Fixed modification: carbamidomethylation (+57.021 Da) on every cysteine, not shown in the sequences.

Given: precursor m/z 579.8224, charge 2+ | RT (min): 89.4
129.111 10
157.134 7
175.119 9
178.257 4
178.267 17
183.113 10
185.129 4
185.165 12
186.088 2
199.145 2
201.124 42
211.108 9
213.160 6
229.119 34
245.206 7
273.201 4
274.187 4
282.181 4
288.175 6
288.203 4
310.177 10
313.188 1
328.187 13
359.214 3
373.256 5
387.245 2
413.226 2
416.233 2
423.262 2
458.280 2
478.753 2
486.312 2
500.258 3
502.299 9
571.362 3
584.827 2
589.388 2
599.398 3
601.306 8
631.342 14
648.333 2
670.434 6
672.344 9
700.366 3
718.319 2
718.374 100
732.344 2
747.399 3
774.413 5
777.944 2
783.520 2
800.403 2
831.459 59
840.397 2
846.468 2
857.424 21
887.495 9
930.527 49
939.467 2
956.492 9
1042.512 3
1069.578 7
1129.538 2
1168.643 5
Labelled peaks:
175.12  y1 +R
274.19  y2 +V
373.26  y3 +V
502.30  y4 +E
631.34  y5 +E
718.37  y6 +S
831.46  y7 +I
416.23  y7++
930.53  y8 +V
229.12  b2 +EV
328.19  b3 +V
700.37  y6-H2O
211.11  b2-H2O
310.18  b3-H2O
423.26  b4-H2O
201.12  a2
185.17  int(VI-CO)
199.15  int(VV)
213.16  int(VI)
Call: EVVISEEVVR, confident
PTMs: none
Monoisotopic mass: 1157.6292 Da
Precursor error: +0.9 ppm
Share of listed intensity explained: 64%
Species: Rhizobium etli
Precursor neutral mass: 1157.630 Da
Residues the ladder does not order: E1-V2

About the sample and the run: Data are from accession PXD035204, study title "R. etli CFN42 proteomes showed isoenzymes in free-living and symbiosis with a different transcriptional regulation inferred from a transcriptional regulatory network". The sample comes from Rhizobium etli CFN 42. Conditions of this sample: strain: CFN42; material: free-living cells; setting: free-living culture; time: 6 h growth; medium: minimal medium with ammonium chloride and succinate. The peptides come from proteins digested with trypsin. Instrument: LTQ (fragmentation by HCD).